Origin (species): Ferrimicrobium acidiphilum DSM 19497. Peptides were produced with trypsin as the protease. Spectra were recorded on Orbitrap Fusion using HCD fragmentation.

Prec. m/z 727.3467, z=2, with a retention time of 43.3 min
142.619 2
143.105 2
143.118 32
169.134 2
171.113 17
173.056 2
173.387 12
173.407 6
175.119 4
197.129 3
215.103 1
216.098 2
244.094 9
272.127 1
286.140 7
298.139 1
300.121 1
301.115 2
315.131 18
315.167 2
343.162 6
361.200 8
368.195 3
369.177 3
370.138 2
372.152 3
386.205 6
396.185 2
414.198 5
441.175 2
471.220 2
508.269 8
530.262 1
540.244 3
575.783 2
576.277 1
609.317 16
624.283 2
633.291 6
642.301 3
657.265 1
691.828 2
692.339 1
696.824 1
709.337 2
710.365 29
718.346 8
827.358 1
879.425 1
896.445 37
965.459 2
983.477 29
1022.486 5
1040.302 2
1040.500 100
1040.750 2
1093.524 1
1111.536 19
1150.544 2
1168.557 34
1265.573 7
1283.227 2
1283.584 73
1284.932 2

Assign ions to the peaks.
| m/z | ion |
|---|---|
| 143.118 | a2 |
| 171.113 | b2 |
| 173.056 | int DG |
| 175.119 | y1 |
| 215.103 | int VD |
| 216.098 | int AGS |
| 244.094 | int DGA |
| 272.127 | int VDG |
| 286.140 | b3 |
| 301.115 | int DGAG |
| 315.167 | a4 |
| 343.162 | b4 |
| 361.200 | y2 |
| 386.205 | a5 |
| 396.185 | b5-H2O |
| 414.198 | b5 |
| 471.220 | b6 |
| 508.269 | y3 |
| 540.244 | b7-H2O |
| 609.317 | y4 |
| 633.291 | y11-H2O++ |
| 642.301 | y11++ |
| 691.828 | y12++ |
| 710.365 | y5 |
| 718.346 | precursor-H2O++ |
| 879.425 | y6-NH3 |
| 896.445 | y6 |
| 965.459 | y7-H2O |
| 983.477 | y7 |
| 1022.486 | y8-H2O |
| 1040.500 | y8 |
| 1093.524 | y9-H2O |
| 1111.536 | y9 |
| 1150.544 | y10-H2O |
| 1168.557 | y10 |
| 1265.573 | y11-H2O |
| 1283.584 | y11 |

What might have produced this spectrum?
AVDGAGSWTTFWR (confidence 99%)